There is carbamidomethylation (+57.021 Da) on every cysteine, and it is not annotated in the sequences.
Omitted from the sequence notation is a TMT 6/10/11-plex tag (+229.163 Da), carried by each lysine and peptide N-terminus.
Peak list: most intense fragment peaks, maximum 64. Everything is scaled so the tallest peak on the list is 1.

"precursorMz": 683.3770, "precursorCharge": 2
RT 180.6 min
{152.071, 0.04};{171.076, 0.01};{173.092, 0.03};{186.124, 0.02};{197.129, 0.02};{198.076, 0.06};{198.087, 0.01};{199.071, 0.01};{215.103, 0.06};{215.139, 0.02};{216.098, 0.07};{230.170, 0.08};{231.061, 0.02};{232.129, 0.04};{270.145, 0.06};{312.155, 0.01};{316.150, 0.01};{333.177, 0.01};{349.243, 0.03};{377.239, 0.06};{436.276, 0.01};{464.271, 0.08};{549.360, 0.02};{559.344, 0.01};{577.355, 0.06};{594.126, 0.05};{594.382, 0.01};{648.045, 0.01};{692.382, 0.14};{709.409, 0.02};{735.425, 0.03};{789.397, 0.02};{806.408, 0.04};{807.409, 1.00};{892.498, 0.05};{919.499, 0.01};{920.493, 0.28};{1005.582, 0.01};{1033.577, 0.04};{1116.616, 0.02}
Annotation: y2 +NV 232.129, y3 +T 333.177, y5 +LL 559.344, y7 +DD 789.397, b1 +F 377.239, b2 +S 464.271, b3 +L 577.355, b4 +D 692.382, b5 +D 807.409, b6 +L 920.493, b7 +L 1033.577, y2-NH3 215.103, y3-NH3 316.150, b8-H2O 1116.616, a1 349.243, a2 436.276, a3 549.360, a6 892.498, a7 1005.582, internal LT-H2O 197.129, internal TN-H2O 198.087, internal LT 215.139, internal TN 216.098, internal DD 231.061, tag ion 230.170
Candidate sequences:
1. FSLDDLLTNV [99%]
Mods: only the fixed ones
Monoisotopic mass: 1364.7390 Da
Error: +0.3 ppm
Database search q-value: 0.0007
Protein match: Epoxide hydrolase 1 (EPHX1, P07099)
Cleavage: one end was not made by the enzyme
Residues the ladder does not order: N9-V10

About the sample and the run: Taxon: Homo sapiens. Proteogenomic study of lung adenocarcinoma in never-smokers lacking EGFR and ALK alterations, integrating genome, transcriptome and TMT-based proteome and phosphoproteome of tumors and adjacent normal tissue. Tumors were classified into proliferation, immune, angiogenesis and metabolism subgroups with distinct outcomes. Each run is one high-pH fraction of a TMT 10-plex set mixing several patients' samples. Conditions of this sample: material: lung tissue; clinical group: never-smoker lung adenocarcinoma without EGFR or ALK alteration; extract: tryptic peptides, high-pH reversed-phase fraction, global proteome; fraction: 6. The peptides result from digestion with trypsin. Setup: Q Exactive, HCD.